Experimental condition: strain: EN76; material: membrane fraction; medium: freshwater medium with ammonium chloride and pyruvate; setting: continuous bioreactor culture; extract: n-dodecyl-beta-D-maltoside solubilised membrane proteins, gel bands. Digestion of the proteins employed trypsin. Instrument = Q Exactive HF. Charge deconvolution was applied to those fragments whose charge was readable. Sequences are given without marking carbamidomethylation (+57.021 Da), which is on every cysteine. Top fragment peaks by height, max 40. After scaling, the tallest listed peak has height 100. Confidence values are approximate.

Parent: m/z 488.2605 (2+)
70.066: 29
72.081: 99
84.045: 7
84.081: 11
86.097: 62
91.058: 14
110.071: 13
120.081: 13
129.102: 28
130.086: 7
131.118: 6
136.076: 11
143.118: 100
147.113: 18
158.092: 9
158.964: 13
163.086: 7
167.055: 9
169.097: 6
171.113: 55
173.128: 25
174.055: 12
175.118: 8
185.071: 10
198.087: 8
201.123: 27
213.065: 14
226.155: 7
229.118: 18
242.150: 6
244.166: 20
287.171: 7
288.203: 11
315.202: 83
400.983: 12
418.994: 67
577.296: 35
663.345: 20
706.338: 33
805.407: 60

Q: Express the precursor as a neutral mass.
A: 974.506 Da, where the mass equals 2 times (m/z − 1.00728).

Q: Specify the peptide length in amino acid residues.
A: 9 residues long.

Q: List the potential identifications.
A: AVVEFDPAK
Confidence: almost certain
Alternative assignments: none close

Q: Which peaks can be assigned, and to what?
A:
| m/z | ion |
|---|---|
| 143.12 | a2 |
| 72.08 | V immonium |
| 315.20 | y3 |
| 805.41 | y7 |
| 171.11 | b2 |
| 577.30 | y5 |
| 706.34 | y6 |
| 70.07 | P immonium |
| 129.10 | y1-H2O |
| 201.12 | y2-NH3 |
| 147.11 | y1 |
| 229.12 | int. VE |
| 120.08 | F immonium |
| 84.08 | K-NH3 immonium |
| 130.09 | y1-NH3 |
| 84.05 | E-H2O immonium |
| 169.10 | int. PA |

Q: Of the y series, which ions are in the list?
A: y1, y3, y5, y6 and y7.

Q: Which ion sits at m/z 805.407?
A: m/z: 805.407 | Ion: y7 | Description: the last 7 residues (VEFDPAK), charge 1+

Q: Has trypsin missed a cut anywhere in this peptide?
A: It has none.

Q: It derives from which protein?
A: Copper-exporting P-type ATPase A (copA1, A0A060HNB6), residues 52 to 60.